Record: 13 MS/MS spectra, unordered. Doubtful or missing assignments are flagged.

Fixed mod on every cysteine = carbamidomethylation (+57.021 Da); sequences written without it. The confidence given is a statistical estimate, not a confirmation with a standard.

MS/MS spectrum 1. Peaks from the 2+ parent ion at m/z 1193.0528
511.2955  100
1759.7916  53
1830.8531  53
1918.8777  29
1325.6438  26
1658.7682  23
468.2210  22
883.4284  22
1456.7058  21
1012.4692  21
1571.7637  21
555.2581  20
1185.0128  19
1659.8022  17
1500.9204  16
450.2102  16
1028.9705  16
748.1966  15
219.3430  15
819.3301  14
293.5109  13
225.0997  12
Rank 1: SGVSHSATSDMTVIEQEDAPAPR, good
Mods: none; Monoisotopic mass: 2384.0914 Da; Explained intensity: 64%; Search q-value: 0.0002
Labelled peaks: 225.0997 int(SH) | 450.2102 b5-H2O | 468.2210 b5 | 511.2955 y5 | 555.2581 b6 | 883.4284 y8 | 1012.4692 y9 | 1456.7058 y13 | 1658.7682 y15 | 1759.7916 b17 | 1830.8531 y17

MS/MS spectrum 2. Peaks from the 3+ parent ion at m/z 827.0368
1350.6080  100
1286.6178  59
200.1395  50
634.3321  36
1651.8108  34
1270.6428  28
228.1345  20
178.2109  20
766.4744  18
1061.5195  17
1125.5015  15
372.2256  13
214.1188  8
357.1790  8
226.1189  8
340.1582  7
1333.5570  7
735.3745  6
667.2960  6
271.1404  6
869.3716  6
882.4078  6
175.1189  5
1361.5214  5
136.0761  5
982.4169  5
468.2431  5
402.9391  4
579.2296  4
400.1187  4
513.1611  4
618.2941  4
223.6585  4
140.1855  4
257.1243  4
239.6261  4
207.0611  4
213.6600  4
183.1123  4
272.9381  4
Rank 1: NIEFDSYM(ox)IPQNEM(ox)TPTNFR, good
Mods: oxidation on M8 and oxidation on M14; Monoisotopic mass: 2478.0832 Da; Explained intensity: 59%; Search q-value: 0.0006
Labelled peaks: 136.0761 immonium Y | 175.1189 y1 | 200.1395 a2 | 226.1189 int(PQ) | 228.1345 b2 | 357.1790 b3 | 634.3321 y5 | 667.2960 y11-NH3²⁺ | 735.3745 y6 | 869.3716 b7 | 882.4078 y7 | 1125.5015 y9 | 1286.6178 y11-CH4SO | 1350.6080 y11

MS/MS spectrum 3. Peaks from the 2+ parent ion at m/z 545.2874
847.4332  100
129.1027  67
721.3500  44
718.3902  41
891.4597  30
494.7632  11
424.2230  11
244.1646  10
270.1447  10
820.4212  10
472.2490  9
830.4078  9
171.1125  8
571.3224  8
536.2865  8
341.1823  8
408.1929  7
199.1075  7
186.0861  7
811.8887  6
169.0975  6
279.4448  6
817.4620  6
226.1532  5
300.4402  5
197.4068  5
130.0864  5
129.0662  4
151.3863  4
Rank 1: no reliable match

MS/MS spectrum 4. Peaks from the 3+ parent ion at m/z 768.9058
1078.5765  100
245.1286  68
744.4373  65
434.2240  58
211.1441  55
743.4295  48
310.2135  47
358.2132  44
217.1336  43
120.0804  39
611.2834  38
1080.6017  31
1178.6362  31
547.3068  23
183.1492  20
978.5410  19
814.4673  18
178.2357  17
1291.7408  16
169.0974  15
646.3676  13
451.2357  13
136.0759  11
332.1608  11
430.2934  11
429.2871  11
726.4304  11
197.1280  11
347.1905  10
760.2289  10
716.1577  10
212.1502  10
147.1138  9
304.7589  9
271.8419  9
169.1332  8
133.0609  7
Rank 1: unassigned

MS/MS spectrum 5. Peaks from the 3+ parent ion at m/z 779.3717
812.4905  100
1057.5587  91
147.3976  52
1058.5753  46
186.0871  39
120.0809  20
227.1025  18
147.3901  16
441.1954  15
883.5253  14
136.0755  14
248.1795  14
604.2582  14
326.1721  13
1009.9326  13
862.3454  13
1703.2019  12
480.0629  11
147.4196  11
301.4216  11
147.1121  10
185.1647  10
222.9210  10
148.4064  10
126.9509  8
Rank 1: EEPLDDYPEFSMAPLDVQIK, tentative
Labelled peaks: 120.0809 immonium F | 136.0755 immonium Y | 147.1121 y1 | 326.1721 int(PLD) | 441.1954 int(PLDD) | 604.2582 int(PLDDY) | 812.4905 y7 | 862.3454 b7 | 883.5253 y8

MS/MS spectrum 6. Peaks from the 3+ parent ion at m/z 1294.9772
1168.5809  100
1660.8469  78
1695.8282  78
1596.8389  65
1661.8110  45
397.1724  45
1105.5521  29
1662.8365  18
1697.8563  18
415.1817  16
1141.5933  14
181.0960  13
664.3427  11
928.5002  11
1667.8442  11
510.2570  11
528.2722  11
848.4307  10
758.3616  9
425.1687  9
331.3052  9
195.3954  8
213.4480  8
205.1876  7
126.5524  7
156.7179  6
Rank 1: EEELVRDSPLPTESLPTESIPEDTLLQAETIQM(ox)R, tentative
Labelled peaks: 415.1817 int(PTES) | 664.3427 y5 | 848.4307 b15²⁺ | 1105.5521 y9 | 1168.5809 b10 | 1660.8469 y14 | 1667.8442 a15 | 1695.8282 b15

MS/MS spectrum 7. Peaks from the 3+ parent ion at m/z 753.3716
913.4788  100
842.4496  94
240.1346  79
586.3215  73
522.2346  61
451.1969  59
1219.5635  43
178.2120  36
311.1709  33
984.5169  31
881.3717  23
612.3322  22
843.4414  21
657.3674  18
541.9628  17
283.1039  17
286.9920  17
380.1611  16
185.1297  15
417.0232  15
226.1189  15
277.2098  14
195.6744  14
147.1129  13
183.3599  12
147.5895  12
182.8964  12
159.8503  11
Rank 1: unassigned

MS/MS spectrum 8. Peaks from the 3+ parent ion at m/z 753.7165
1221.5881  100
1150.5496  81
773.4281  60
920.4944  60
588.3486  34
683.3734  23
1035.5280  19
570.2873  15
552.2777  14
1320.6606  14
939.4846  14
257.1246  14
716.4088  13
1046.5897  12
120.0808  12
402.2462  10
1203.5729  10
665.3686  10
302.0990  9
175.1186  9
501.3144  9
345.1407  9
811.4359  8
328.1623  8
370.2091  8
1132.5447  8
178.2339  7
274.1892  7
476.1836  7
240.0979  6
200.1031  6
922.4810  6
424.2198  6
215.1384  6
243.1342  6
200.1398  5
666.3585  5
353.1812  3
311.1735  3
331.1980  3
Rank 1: no confident match

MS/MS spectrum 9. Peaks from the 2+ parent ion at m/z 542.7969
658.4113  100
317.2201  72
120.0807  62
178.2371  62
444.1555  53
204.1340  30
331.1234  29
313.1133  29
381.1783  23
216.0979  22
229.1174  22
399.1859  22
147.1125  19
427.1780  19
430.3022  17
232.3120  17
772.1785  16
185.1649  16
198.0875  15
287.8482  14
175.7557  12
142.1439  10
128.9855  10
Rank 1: (pyro)-QDSIDLILGK, good
Mods: cyclisation to pyroglutamate on the N-terminus; Monoisotopic mass: 1083.5812 Da; Explained intensity: 40%; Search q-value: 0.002
Labelled peaks: 147.1125 y1 | 204.1340 y2 | 317.2201 y3 | 399.1859 a4 | 427.1780 b4 | 430.3022 y4 | 658.4113 y6

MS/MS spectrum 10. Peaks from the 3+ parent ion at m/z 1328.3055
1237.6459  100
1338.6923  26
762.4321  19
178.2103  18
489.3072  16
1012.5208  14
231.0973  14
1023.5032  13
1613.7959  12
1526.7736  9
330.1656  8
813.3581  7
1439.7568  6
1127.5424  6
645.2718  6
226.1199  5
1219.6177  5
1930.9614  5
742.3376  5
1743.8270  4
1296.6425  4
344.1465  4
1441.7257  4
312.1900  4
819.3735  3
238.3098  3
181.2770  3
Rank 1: TEVEDAPAPITVEEETIDISTESSTTPQSYSSVLQTK, good
Mods: none; Monoisotopic mass: 3981.8954 Da; Explained intensity: 88%; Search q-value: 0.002
Labelled peaks: 226.1199 int(PQ) | 231.0973 b2 | 312.1900 int(PIT) | 330.1656 b3 | 344.1465 int(VED) | 489.3072 y4 | 645.2718 b6 | 742.3376 b7 | 762.4321 y7 | 813.3581 b8 | 1012.5208 y9 | 1023.5032 b10 | 1127.5424 y21-H2O²⁺ | 1219.6177 y11-H2O | 1237.6459 y11 | 1338.6923 y12 | 1439.7568 y13 | 1526.7736 y14 | 1613.7959 y15 | 1930.9614 y18

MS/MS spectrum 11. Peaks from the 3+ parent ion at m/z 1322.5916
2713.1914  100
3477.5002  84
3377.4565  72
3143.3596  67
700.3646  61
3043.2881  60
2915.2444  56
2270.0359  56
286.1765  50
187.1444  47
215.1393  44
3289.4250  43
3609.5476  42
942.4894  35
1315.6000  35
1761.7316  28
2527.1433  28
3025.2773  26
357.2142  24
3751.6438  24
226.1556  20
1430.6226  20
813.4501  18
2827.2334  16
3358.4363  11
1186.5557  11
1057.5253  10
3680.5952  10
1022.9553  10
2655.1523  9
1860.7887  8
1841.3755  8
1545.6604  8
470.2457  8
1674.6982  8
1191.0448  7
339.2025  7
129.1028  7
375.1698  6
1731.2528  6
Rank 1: TLAAMTSFVESDGEGAEPKPSVSEDDEEDELPARDEL, firm
Mods: none; Monoisotopic mass: 3964.7532 Da; Explained intensity: 78%; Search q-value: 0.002
Labelled peaks: 187.1444 a2 | 215.1393 b2 | 226.1556 int(PK) | 286.1765 b3 | 339.2025 b4-H2O | 357.2142 b4 | 375.1698 int(AAMT) | 470.2457 b5-H2O | 700.3646 y6 | 813.4501 y7 | 942.4894 y8 | 1022.9553 y18²⁺ | 1057.5253 y9 | 1186.5557 y10 | 1191.0448 y21-H2O²⁺ | 1315.6000 y11 | 1430.6226 y12 | 1545.6604 y13 | 1674.6982 y14 | 1731.2528 y32-NH3²⁺ | 1761.7316 y15 | 1860.7887 y16 | 2270.0359 y20 | 2527.1433 y23 | 2713.1914 y25 | 2915.2444 y27 | 3143.3596 y29 | 3377.4565 y31 | 3609.5476 y33 | 3680.5952 y34 | 3751.6438 y35

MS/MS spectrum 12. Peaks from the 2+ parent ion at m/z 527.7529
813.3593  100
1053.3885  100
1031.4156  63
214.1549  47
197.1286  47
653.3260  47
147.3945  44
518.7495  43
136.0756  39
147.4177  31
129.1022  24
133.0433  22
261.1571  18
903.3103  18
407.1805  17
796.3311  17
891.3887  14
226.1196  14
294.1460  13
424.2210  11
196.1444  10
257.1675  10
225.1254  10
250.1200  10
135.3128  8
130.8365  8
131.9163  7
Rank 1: QICGATYNK, good
Mods: only the fixed ones; Monoisotopic mass: 1053.4913 Da; Explained intensity: 50%; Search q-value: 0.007
Labelled peaks: 129.1022 y1-H2O | 133.0433 immonium C(cam) | 136.0756 immonium Y | 214.1549 a2 | 225.1254 b2-NH3 | 261.1571 y2 | 407.1805 y7²⁺ | 424.2210 y3 | 518.7495 precursor-H2O²⁺ | 653.3260 y6 | 796.3311 y7-NH3 | 813.3593 y7

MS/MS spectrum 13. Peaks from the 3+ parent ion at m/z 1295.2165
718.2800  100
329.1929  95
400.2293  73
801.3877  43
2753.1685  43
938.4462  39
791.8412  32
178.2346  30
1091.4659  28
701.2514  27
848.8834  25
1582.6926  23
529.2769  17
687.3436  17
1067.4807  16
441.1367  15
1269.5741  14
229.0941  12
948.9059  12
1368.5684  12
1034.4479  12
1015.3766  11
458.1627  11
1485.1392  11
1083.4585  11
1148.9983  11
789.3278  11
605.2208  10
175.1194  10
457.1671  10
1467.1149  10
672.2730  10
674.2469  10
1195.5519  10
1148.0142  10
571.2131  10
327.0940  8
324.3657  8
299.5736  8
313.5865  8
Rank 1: (ac)-ANNDNFAQDVTDNQLNGNAENGGGDTQEHNSAEAPGR, firm
Mods: acetylation on the N-terminus; Monoisotopic mass: 3882.6298 Da; Explained intensity: 81%; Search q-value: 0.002
Labelled peaks: 175.1194 y1 | 229.0941 int(NN) | 329.1929 y3 | 400.2293 y4 | 457.1671 b4 | 458.1627 int(NNDN) | 529.2769 y5 | 571.2131 b5 | 687.3436 y7 | 701.2514 b6-NH3 | 718.2800 b6 | 789.3278 b7 | 791.8412 y16²⁺ | 801.3877 y8 | 848.8834 y17²⁺ | 938.4462 y9 | 948.9059 y19²⁺ | 1015.3766 b9-NH3 | 1034.4479 y21²⁺ | 1067.4807 y10 | 1091.4659 y22²⁺ | 1148.0142 y23²⁺ | 1195.5519 y11 | 1368.5684 y27-NH3²⁺ | 1582.6926 y16 | 2753.1685 y27

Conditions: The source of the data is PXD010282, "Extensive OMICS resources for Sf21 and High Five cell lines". Species in the dataset: Spodoptera frugiperda and Trichoplusia ni. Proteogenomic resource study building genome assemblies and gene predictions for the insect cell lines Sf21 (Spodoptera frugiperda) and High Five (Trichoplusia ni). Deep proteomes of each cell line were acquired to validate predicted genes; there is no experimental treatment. Proteolysis: trypsin. Where isotope peaks gave a fragment's charge, it was converted to its singly charged m/z.